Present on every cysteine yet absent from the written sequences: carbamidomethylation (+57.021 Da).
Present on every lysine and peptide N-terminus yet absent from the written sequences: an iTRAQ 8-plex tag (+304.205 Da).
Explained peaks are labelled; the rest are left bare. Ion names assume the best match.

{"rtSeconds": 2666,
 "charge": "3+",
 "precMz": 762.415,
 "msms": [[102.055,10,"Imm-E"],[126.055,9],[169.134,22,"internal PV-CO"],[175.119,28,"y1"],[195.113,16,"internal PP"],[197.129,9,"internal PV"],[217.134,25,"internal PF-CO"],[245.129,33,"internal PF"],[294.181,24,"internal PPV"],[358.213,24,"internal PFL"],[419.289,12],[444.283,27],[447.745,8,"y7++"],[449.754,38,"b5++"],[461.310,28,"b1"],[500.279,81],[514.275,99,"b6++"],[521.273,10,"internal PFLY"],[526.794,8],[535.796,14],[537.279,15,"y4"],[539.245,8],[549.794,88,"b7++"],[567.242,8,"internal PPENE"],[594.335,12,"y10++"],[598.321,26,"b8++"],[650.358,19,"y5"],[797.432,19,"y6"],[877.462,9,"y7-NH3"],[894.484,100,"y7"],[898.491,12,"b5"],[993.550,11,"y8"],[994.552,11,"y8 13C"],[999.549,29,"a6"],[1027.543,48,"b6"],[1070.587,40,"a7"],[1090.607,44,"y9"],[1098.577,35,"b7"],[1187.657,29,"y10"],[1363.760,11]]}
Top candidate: RPPENEAPPVPFLYAQR
Estimated confidence: firm, 99%
Share of listed intensity explained: 85%; Cleavages seen: 11 of 16; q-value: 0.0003

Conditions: Source species: Capra hircus. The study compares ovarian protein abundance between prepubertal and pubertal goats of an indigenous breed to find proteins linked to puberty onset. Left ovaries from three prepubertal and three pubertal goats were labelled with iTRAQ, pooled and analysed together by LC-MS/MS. The sample: strain: Anhui white goat; material: ovary; itraq mix: prepubertal and pubertal ovaries. The proteins were cleaved with trypsin. Instrument = Q Exactive HF.